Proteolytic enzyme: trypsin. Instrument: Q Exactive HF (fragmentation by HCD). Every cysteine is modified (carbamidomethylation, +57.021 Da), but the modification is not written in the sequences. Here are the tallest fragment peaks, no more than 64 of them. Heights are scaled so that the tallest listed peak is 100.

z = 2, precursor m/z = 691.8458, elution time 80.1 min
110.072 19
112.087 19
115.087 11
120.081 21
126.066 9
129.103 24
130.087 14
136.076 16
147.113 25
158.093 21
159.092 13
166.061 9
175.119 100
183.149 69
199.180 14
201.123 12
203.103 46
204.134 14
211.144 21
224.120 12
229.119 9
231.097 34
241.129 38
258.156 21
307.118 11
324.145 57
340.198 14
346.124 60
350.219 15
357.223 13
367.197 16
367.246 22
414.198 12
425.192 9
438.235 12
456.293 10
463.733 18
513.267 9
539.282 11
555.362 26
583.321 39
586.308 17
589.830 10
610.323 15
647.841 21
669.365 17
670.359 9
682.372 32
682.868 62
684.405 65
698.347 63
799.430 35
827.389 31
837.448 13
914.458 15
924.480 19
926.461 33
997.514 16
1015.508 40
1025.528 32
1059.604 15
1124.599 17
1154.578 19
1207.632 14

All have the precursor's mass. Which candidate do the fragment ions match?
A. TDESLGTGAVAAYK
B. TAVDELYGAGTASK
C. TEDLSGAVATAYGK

C fits best. Looking at matched b and y ions, we get 4 for A, 1 for B and 10 for C.

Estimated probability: 99%
Assignments: 147.113 [y1]; 204.134 [y2]; 367.197 [y3]; 438.235 [y4]; 539.282 [y5]; 610.323 [y6]; 837.448 [y9]; 924.480 [y10]; 231.097 [b2]; 346.124 [b3]; 129.103 [y1-H2O]; 130.087 [y1-NH3]; 203.103 [a2]; 136.076 [imm. Y]